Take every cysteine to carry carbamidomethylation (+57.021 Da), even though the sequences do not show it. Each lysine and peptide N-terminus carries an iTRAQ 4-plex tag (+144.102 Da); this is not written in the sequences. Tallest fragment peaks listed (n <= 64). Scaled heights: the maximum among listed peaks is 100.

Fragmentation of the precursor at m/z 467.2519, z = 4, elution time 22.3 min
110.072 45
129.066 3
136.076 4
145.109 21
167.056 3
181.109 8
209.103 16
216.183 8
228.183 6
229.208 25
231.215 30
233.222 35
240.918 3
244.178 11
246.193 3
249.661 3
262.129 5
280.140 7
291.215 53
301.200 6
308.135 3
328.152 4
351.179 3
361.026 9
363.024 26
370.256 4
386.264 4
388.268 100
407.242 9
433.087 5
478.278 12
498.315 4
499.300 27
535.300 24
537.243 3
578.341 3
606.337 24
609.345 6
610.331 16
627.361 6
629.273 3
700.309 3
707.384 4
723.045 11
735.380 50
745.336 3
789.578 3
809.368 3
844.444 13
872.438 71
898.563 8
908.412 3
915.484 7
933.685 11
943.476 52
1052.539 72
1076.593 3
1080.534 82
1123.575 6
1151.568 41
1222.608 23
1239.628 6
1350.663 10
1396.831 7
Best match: VYAGAEHAHAAQQPK 0.99
Molecular formula: C77[13C]6H128N24[15N]2O23
Precursor mass error: -0.1 ppm
Bonds covered: 14 of 14
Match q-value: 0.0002
Protein: Large ribosomal subunit protein uL13 (rplM, Q5F5A5)
Protein positions: 124-138
Species: Neisseria gonorrhoeae
Neutral mass: 1864.978 Da
Residues the ladder does not order: none
What each peak is: 291.215 = y(1), 388.268 = y(2), 244.178 = b(1), 407.242 = b(2), 478.278 = b(3), 535.300 = b(4), 606.337 = b(5), 735.380 = b(6), 872.438 = b(7), 943.476 = b(8), 1080.534 = b(9), 1151.568 = b(10), 1222.608 = b(11), 1350.663 = b(12), 370.256 = y(2)-18, 498.315 = y(3)-18, 499.300 = y(3)-17, 627.361 = y(4)-17, 216.183 = a(1), 578.341 = a(5), 707.384 = a(6), 844.444 = a(7), 915.484 = a(8), 1052.539 = a(9), 1123.575 = a(10), 129.066 = internal-AG, 181.109 = internal-HA-28, 209.103 = internal-HA, 280.140 = internal-AHA, 351.179 = internal-AHAA, 110.072 = imm(H), 136.076 = imm(Y), 145.109 = tag ion

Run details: Species: Neisseria gonorrhoeae. Experimental condition: material: cells; medium: GC agar; time: 20 h growth; extract: whole-cell lysate, tryptic peptides; itraq channels: reference strain ATCC 49226 (114) and three cephalosporin-resistant clinical isolates (115, 116, 117). The peptides come from proteins digested with trypsin. Analysis was carried out on Q Exactive.